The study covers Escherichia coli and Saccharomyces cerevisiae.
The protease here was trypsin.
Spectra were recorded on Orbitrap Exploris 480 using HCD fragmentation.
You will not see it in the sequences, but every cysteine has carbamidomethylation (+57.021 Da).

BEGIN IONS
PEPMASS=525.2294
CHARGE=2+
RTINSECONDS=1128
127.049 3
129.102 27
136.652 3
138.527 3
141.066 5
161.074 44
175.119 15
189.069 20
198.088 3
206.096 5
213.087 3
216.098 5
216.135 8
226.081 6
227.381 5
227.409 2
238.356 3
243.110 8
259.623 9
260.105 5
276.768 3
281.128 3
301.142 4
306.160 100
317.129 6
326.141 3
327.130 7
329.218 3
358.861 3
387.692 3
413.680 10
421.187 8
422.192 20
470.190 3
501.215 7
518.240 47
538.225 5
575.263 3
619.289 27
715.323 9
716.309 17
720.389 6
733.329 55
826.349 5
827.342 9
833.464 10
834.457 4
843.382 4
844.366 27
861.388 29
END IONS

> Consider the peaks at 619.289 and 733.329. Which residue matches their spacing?
With a residue mass of 114.043, asparagine (N) matches the gap of 114.040.

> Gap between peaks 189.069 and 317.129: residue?
The observed gap, 128.060, agrees with the residue mass of glutamine (Q), 128.059.

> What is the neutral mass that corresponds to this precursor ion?
Computed: 1048.444 Da. Method: (m/z − 1.00728) × 2.

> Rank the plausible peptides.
{"GMQNTPDMR": "99%"}

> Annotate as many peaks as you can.
306.16 [y2], 733.33 [y6], 518.24 [y4], 161.07 [a2], 861.39 [y7], 619.29 [y5], 844.37 [y7-NH3], 189.07 [b2], 422.19 [y7-H2O(2+)], 716.31 [y6-NH3], 175.12 [y1], 715.32 [y6-H2O], 259.62 [y4(2+)], 243.11 [int QN], 421.19 [y3], 501.22 [y4-NH3], 317.13 [b3], 260.11 [int MQ], 216.10 [int NT], 843.38 [y7-H2O], 301.14 [y5-H2O(2+)], 213.09 [int PD], 198.09 [int NT-H2O]